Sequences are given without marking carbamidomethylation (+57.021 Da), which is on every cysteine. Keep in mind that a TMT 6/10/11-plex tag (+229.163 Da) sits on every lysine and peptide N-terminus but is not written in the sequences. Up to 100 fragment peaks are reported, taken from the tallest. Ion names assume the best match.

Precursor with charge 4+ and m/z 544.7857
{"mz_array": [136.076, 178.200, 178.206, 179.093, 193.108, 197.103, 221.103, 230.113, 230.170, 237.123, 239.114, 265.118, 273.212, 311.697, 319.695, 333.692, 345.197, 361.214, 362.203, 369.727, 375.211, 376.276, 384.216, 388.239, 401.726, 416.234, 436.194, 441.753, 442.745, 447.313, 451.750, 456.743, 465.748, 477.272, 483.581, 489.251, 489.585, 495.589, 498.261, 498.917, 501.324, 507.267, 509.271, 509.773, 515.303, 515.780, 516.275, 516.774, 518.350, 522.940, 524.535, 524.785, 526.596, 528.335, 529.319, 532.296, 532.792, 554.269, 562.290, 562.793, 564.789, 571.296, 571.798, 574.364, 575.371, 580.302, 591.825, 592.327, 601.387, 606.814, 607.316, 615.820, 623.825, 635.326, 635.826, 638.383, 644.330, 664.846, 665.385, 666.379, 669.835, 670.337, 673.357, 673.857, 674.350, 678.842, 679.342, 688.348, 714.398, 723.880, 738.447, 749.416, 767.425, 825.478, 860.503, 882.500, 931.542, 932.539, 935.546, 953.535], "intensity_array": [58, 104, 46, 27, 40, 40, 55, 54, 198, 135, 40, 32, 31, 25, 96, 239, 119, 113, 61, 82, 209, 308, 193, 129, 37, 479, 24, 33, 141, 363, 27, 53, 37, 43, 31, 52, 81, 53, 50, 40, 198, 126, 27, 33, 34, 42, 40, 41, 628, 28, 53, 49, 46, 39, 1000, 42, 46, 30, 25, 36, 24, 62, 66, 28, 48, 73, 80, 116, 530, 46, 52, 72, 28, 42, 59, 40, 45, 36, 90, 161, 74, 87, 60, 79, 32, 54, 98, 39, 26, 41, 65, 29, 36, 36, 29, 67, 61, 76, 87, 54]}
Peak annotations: 376.276 (y1); 447.313 (y2); 518.350 (y3); 665.385 (y4); 401.726 (y5²⁺); 509.271 (y8²⁺); 623.825 (y10²⁺); 345.197 (b1); 416.234 (b2); 529.319 (b3); 666.379 (b4); 333.692 (b4²⁺); 767.425 (b5); 384.216 (b5²⁺); 465.748 (b6²⁺); 516.275 (b7²⁺); 580.302 (b8²⁺); 615.820 (b9²⁺); 644.330 (b10²⁺); 601.387 (y4-CH4SO); 738.447 (y5-CH4SO); 369.727 (y5-CH4SO²⁺); 825.478 (y6-CH4SO); 882.500 (y7-CH4SO); 953.535 (y8-CH4SO); 477.272 (y8-CH4SO²⁺); 564.789 (y9-NH3²⁺); 591.825 (y10-CH4SO²⁺); 749.416 (b5-H2O); 375.211 (b5-H2O²⁺); 456.743 (b6-H2O²⁺); 507.267 (b7-H2O²⁺); 571.296 (b8-H2O²⁺); 606.814 (b9-H2O²⁺); 635.326 (b10-H2O²⁺); 678.842 (b11-H2O²⁺); 388.239 (a2); 501.324 (a3); 638.383 (a4); 221.103 (internal HT-H2O); 230.113 (internal TQ); 237.123 (internal TY-CO); 239.114 (internal HT); 265.118 (internal TY); 136.076 (Y immonium); 230.170 (tag ion); 509.773 (y8²⁺ isotope); 516.774 (b7²⁺ isotope); 571.798 (b8-H2O²⁺ isotope); 592.327 (y10-CH4SO²⁺ isotope); 607.316 (b9-H2O²⁺ isotope); 635.826 (b10-H2O²⁺ isotope)
Suggested sequence: N[Deamidated]AIHTYTQAGSHM[Oxidation]AAK (confident)
Modified residues: deamidation on N1 and oxidation on M13 | Calculated monoisotopic mass: 2175.1148 Da | Bonds covered: 15 of 15 | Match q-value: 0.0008 | Protein: Catalase (Cat, P24270) | Protein positions: 507-522 | Order taken from the database: none

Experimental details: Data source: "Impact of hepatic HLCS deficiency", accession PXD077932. Organism of origin: Mus musculus. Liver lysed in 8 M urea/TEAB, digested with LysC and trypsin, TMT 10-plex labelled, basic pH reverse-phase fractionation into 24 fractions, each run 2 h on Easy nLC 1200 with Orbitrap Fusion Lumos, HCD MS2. Sample details: run type: fraction series; material: liver; genotype: Hlcs floxed; time: 24 h fasted; tmt mix: eGFP-injected control and iCre-injected Hlcs liver knockout; fraction: 2. enzyme=trypsin. For these measurements the instrument was Orbitrap Fusion Lumos and fragmentation was done by HCD.